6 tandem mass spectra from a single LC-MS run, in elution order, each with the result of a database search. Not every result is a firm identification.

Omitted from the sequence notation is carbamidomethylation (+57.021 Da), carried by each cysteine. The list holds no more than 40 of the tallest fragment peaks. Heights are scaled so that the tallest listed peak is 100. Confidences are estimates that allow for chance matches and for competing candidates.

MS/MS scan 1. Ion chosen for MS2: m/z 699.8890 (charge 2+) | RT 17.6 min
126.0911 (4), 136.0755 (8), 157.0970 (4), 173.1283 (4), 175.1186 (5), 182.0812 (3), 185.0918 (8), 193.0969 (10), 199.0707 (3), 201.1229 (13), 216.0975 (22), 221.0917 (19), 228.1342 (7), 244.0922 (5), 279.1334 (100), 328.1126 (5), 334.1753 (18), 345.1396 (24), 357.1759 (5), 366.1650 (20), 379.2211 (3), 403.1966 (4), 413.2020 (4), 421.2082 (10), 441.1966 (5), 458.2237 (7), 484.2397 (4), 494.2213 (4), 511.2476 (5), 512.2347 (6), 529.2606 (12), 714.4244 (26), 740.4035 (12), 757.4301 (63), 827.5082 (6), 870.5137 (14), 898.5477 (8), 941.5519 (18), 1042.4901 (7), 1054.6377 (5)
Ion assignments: y1 +R at 175.12, y6 at 757.43, y6 2+ at 379.22, y7 +I at 870.51, y8 +A at 941.55, y9 +L at 1054.64, b2 +TN at 216.10, b3 +E at 345.14, b4 +L at 458.22, b5 +A at 529.26, y6-NH3 at 740.40, b2-NH3 at 199.07, b3-NH3 at 328.11, b4-NH3 at 441.20, b5-H2O at 511.25, b5-NH3 at 512.23, int(VQ) at 228.13, int(NE) at 244.09, int(NEL) at 357.18
Proposed peptides:
- TNELAIPK[Carbamyl]SVQR (confidence 0.85)
- anything else (confidence 0.15)

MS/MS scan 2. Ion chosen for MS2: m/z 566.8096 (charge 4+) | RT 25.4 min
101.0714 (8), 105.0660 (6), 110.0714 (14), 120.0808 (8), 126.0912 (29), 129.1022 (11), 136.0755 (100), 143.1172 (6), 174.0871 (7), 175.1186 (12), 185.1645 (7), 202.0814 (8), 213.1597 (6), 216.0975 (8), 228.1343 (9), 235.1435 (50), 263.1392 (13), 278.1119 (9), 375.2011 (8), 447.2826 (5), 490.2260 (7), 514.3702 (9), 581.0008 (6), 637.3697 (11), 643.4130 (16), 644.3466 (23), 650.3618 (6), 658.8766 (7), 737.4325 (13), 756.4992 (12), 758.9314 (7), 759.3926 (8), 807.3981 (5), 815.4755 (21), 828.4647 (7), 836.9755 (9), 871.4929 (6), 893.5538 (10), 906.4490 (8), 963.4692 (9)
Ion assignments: y1 +R at 175.12, y4 +III at 514.37, y5 +E at 643.41, y6 +I at 756.50, y7 +H at 893.55, y7 2+ at 447.28, y10 2+ +HDK[Carbamyl] at 658.88, y12 2+ +SI at 758.93, y14 2+ +GV at 836.98, b2 +VY at 263.14, y10-NH3 2+ at 650.36, y14-NH3 2+ at 828.46, a2 at 235.14, int(NS-CO) at 174.09, int(NS) at 202.08, int(SQ) at 216.10, int(YN) at 278.11, imm(Q) at 101.07, imm(H) at 110.07, imm(Y) at 136.08
Proposed peptides:
- VYNSQGVSIHDK[Carbamyl]HIEIIIR (confidence 0.45)
- anything else (confidence 0.55)

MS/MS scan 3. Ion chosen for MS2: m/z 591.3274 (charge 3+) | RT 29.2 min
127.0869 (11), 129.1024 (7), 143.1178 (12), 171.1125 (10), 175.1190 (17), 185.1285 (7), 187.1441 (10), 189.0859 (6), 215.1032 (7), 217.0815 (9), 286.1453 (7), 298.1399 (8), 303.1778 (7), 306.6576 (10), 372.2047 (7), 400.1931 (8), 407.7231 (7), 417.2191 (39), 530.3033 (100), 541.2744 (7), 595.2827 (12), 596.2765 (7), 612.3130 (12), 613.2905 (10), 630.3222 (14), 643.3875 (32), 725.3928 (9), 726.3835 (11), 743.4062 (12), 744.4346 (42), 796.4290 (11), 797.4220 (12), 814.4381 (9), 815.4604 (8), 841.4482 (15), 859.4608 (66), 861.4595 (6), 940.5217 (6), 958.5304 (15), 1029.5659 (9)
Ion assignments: y1 +R at 175.12, y2 +Q at 303.18, y3 +N at 417.22, y4 +I at 530.30, y5 +I at 643.39, y6 +T at 744.43, y7 +D at 859.46, y8 +V at 958.53, y9 +A at 1029.57, b6 at 630.32, b7 +L at 743.41, b7 2+ at 372.20, b8 +A at 814.44, b8 2+ at 407.72, y3-NH3 at 400.19, y7-H2O at 841.45, y8-H2O at 940.52, b5-H2O at 541.27, b6-H2O at 612.31, b6-NH3 at 613.29, b6-H2O 2+ at 306.66, b7-H2O at 725.39, b7-NH3 at 726.38, b8-H2O at 796.43, int(AV-CO) at 143.12, int(AV) at 171.11, int(AL) at 185.13, int(DT-CO) at 189.09, int(VD) at 215.10, int(DT) at 217.08
Proposed peptides:
- QTGK[Carbamyl]TALAVDTIINQR (confidence 0.80)
- [Carbamyl]-QTGKTALAVDTIINQR (confidence 0.05)

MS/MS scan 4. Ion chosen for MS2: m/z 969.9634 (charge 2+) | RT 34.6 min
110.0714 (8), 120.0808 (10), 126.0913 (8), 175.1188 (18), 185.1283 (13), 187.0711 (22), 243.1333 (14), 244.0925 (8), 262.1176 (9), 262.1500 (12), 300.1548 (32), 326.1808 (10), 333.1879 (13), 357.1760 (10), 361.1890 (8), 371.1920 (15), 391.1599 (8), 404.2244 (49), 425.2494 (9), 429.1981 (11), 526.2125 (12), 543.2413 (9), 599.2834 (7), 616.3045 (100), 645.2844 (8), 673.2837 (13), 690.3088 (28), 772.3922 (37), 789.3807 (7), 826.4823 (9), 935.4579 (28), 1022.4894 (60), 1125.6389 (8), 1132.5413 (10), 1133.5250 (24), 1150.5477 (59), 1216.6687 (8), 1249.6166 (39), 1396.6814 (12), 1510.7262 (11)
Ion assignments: y1 +R at 175.12, y2 +S at 262.15, y3 +A at 333.19, y4 +A at 404.22, y6 +PD at 616.30, y7 +K[Formyl] at 772.39, y8 +Y at 935.46, y9 +S at 1022.49, y10 +Q at 1150.55, y11 +V at 1249.62, y12 +F at 1396.68, y13 +N at 1510.73, b2 +DA at 187.07, b3 +L at 300.15, b4 +E at 429.20, b5 +N at 543.24, b6 +F at 690.31, b7 +V at 789.38, y6-NH3 at 599.28, y10-H2O at 1132.54, y10-NH3 at 1133.53, b5-NH3 at 526.21, b6-NH3 at 673.28, int(AL) at 185.13, int(LE) at 243.13, int(EN) at 244.09, int(NF) at 262.12, int(LEN) at 357.18, int(NFV) at 361.19, int(ENF) at 391.16, imm(F) at 120.08
Proposed peptides:
- DALENFVQSYK[Formyl]PDAASR (confidence 0.90)

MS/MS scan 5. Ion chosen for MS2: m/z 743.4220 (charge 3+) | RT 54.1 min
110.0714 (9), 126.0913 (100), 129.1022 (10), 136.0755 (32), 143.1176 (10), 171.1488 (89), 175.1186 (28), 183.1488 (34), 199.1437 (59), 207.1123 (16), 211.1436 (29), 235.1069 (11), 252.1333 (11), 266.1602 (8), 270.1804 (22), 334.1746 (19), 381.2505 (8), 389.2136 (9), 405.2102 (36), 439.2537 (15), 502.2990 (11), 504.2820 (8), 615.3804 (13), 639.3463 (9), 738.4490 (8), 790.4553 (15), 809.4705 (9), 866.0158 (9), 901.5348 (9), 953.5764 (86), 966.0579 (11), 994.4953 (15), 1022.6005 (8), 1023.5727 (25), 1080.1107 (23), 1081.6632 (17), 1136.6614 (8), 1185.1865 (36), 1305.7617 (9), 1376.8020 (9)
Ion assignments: y9 at 994.50, b7 at 738.45, b11 at 1022.60, y1-H2O at 129.10
Proposed peptides:
- VPK[Carbamyl]SAIVLGGGVIGVEFASAWK (confidence 0.35)
- anything else (confidence 0.65)

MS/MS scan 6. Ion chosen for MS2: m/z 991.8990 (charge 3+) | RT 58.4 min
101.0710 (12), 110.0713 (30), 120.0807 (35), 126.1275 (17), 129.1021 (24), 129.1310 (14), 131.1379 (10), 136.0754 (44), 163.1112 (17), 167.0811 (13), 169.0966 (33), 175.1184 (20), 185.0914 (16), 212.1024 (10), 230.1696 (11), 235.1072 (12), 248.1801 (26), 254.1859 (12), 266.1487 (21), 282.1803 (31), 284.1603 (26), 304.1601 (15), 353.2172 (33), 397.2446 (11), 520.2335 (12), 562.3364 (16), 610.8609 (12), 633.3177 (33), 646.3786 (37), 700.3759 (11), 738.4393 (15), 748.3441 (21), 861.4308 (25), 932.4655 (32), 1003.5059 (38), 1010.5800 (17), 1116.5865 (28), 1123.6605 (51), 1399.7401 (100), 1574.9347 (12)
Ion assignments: y1 +R at 175.12, y2 +E at 304.16, y4 +SE at 520.23, y5 +L at 633.32, y6 +D at 748.34, y7 +L at 861.43, y8 +A at 932.47, y9 +A at 1003.51, y10 +L at 1116.59, y13 +PSV at 1399.74, y13 2+ at 700.38, b2 +YA at 235.11, b8 at 1010.58, b9 +L at 1123.66, b9 2+ at 562.34, b10 2+ +P at 610.86, b11 2+ +A at 646.38, b13 2+ +IA at 738.44, b14 +V at 1574.93, int(PS-H2O) at 167.08, int(PA) at 169.10, int(PS) at 185.09, int(VPS-H2O) at 266.15, int(LPA) at 282.18, int(VPS) at 284.16, int(PAIA) at 353.22, int(PSVL) at 397.24, imm(Q) at 101.07, imm(H) at 110.07, imm(Y) at 136.08
Proposed peptides:
- YALLQK[Carbamyl]HILPAIAVPSVLAALDLSEER (confidence 0.65)
- anything else (confidence 0.35)

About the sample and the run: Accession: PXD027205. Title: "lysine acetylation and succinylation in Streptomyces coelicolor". Organism of origin: Streptomyces coelicolor. Experimental condition: strain: M145; material: mycelium cells; medium: TSB with 50 mM glucose; time: log phase, 2 days. The sample was digested using trypsin. Fragmentation was carried out by HCD, with Q Exactive HF-X as the instrument.